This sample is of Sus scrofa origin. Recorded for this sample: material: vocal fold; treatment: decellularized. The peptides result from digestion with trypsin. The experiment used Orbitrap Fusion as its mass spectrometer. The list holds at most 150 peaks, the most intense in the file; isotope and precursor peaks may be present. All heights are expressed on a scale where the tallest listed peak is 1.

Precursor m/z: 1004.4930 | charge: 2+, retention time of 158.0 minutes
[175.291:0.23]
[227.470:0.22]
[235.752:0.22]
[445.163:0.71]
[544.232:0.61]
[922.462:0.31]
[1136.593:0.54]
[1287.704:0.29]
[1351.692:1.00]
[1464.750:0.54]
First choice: DAEEVISQTIDTIADM(+15.99)IK
Posterior probability: 90%
Alternatives: none
PTMs: oxidation on M16
Error: -0.2 ppm
Intensity explained: 79%
Bond coverage: 5 of 17
Protein match: Collagen alpha-1(VI) chain (LOC100623720, A0A8D1S3E5)
Position in protein: 223-240
Organism: Sus scrofa
Residues the ladder does not order: D1-E4, S7-Q8, T9-I10, D11-K18
Marked peaks:
| m/z | ion |
|---|---|
| 922.462 | y8 |
| 1136.593 | y10 |
| 1351.692 | y12 |
| 1464.750 | y13 |
| 445.163 | b4 |
| 544.232 | b5 |